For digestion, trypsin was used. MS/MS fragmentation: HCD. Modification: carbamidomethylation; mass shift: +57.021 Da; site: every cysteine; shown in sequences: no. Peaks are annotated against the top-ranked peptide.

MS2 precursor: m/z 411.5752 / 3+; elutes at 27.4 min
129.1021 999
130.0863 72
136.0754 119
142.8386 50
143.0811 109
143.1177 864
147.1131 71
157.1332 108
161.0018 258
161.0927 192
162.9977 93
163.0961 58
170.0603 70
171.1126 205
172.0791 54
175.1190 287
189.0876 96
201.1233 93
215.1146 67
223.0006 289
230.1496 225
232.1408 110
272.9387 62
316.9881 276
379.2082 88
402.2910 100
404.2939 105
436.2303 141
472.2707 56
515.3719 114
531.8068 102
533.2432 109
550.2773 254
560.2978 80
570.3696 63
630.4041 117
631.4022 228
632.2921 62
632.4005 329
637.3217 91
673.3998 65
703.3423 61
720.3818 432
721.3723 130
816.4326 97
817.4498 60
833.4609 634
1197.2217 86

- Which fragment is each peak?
  175.1190 y1 +R, 232.1408 y2 +G, 379.2082 y3 +F, 436.2303 y4 +G, 550.2773 y5 +N, 720.3818 y7 +GI, 833.4609 y8 +L, 531.8068 y10++ +TK, 171.1126 b2 +AV, 215.1146 y2-NH3, 533.2432 y5-NH3, 816.4326 y8-NH3, 143.1177 a2, 201.1233 int VT, 230.1496 int TK

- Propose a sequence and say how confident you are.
  1. AVTKLGINGFGR (confidence 99%)

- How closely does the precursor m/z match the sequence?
  The error is +0.1 ppm relative to the theoretical m/z of 411.5752.

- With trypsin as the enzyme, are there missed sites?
  1; cleavage was missed after K4.

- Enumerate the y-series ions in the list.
  y1, y2, y3, y4, y5, y7, y8 and y10.

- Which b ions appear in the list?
  b2.